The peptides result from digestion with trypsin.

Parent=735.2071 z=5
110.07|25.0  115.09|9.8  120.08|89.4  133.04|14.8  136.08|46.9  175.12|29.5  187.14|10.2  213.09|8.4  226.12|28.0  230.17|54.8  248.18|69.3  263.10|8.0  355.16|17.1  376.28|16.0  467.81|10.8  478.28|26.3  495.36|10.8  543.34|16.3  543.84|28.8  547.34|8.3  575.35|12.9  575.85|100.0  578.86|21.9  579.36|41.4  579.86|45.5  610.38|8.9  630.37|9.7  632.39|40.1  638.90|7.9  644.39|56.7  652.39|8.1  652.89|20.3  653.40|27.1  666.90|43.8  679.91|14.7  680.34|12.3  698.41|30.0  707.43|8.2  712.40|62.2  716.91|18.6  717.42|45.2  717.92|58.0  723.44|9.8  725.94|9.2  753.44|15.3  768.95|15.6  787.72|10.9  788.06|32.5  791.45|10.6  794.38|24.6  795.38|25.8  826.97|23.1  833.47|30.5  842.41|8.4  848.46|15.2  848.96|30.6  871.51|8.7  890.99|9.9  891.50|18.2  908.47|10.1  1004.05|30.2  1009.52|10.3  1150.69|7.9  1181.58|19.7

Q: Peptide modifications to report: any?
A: Yes. On the peptide: a TMT 6/10/11-plex tag on the N-terminus, a TMT 6/10/11-plex tag on K1, carbamidomethylation on C8, a TMT 6/10/11-plex tag on K17 and a TMT 6/10/11-plex tag on K23.

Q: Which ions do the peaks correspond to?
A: y(1) +K[TMT6plex] 376.28, y(3) +GN 547.34, y(4) +P 644.39, y(7)^2 +K[TMT6plex]EE 630.37, y(8)^2 +V 679.91, y(9)^2 +F 753.44, y(10)^2 +F 826.97, y(11)^2 +E 891.50, y(13)^2 +PQ 1004.05, b(4)^2 467.81, b(6) +TD 1150.69, b(6)^2 575.85, b(7)^2 +L 632.39, b(8)^2 +C[Carbamidomethyl] 712.40, b(9)^2 +L 768.95, b(10)^2 +E 833.47, internal-EPQ 355.16, F immonium 120.08, C(cam) immonium 133.04, Y immonium 136.08, intact tag 230.17

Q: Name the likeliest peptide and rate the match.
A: [TMT6plex]-K[TMT6plex]YALTDLC[Carbamidomethyl]LEPQEFFVK[TMT6plex]EEPGNK[TMT6plex]
Chance of being right: 99%